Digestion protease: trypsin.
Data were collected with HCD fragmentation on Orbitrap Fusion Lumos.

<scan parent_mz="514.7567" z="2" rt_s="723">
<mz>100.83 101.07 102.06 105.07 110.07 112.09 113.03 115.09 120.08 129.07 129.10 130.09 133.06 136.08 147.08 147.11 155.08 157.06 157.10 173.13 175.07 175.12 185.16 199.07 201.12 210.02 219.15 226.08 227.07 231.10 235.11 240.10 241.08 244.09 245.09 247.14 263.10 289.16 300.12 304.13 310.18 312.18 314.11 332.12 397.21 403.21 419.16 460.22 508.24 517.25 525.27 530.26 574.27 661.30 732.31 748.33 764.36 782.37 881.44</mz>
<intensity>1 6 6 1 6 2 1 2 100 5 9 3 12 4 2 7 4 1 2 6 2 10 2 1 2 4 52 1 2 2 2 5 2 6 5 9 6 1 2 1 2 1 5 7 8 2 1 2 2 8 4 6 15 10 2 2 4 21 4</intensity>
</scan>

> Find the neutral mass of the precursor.
Result 1027.499 Da; calc: (m/z − 1.00728) × 2.

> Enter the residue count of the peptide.
Its length is 8 residues.

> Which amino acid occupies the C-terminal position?
The residue is lysine (K).

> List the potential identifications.
FVEQQSYK (99%)

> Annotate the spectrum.
101.07 -> immonium Q, 102.06 -> immonium E, 120.08 -> immonium F, 129.10 -> y1-H2O, 130.09 -> y1-NH3, 136.08 -> immonium Y, 147.11 -> y1, 219.15 -> a2, 247.14 -> b2, 310.18 -> y2, 397.21 -> y3, 508.24 -> y4-NH3, 525.27 -> y4, 764.36 -> y6-H2O, 782.37 -> y6, 881.44 -> y7